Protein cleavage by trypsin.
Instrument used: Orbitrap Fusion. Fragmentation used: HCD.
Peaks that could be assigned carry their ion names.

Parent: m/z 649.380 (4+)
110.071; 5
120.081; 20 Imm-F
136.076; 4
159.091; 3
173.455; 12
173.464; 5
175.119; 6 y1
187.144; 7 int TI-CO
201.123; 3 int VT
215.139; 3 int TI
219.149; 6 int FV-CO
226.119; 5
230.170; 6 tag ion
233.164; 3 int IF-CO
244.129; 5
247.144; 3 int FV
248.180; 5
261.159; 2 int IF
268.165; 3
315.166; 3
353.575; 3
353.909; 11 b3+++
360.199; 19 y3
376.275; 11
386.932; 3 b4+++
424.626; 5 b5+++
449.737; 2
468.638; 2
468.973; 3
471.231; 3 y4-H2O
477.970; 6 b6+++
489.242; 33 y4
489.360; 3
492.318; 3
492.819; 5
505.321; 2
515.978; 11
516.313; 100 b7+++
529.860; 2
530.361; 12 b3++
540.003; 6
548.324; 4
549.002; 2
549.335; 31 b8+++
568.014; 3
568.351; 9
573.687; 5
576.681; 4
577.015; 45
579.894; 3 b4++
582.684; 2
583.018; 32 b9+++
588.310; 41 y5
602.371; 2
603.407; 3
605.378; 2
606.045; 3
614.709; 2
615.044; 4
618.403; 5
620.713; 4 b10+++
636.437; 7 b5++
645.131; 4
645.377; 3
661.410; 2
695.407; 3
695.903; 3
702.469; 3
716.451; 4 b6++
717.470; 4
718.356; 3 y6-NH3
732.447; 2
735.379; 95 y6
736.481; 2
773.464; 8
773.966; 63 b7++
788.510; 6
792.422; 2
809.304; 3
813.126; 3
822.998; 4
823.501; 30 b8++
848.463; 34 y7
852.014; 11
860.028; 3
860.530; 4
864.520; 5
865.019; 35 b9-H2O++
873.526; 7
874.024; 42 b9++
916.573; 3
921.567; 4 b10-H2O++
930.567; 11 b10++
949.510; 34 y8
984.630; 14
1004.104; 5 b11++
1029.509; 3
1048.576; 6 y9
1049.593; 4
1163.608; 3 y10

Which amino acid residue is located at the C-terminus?
R, arginine.

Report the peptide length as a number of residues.
Number of residues: 16.

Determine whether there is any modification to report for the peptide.
Yep: a TMT 6/10/11-plex tag on the N-terminus, a TMT 6/10/11-plex tag on K1, a TMT 6/10/11-plex tag on K2 and carbamidomethylation on C6.

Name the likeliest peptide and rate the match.
- [TMT6plex]-K[TMT6plex]K[TMT6plex]DVLC[Carbamidomethyl]DVTIFVEGQR - 0.99